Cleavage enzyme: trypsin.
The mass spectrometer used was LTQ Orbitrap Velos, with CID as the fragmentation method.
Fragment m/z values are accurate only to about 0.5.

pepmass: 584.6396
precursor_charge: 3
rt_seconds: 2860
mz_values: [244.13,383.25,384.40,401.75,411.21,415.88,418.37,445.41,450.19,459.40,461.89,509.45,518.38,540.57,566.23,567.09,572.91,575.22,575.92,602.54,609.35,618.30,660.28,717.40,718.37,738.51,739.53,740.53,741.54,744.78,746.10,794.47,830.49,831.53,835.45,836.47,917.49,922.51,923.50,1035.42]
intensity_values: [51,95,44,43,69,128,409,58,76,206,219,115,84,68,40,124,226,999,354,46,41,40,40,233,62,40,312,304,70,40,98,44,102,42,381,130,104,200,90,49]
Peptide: DKSTVSVLSPEVYAEK, probability 0.90
Formula: C77H126N18O28
Calculated monoisotopic mass: 1750.8989 Da
Precursor mass error: -1.1 ppm
Share of listed intensity explained: 49%
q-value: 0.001
Neutral mass: 1750.897 Da
Order taken from the database: D1-K2, S3-S6, V12-K16
Marked peaks: b2 = 244.13, b8 2+ = 415.88, y7 2+ = 418.37, b9 2+ = 459.40, y8 2+ = 461.89, y9-H2O 2+ = 509.45, y9 2+ = 518.38, y5 = 609.35, b6 = 618.30, b7 = 717.40, b7 13C = 718.37, y6 = 738.51, y14-H2O 2+ = 746.10, b15-H2O 2+ = 794.47, b8 = 830.49, b8 13C = 831.53, y7 = 835.45, y7 13C = 836.47, b9 = 917.49, y8 = 922.51, y8 13C = 923.50, y9 = 1035.42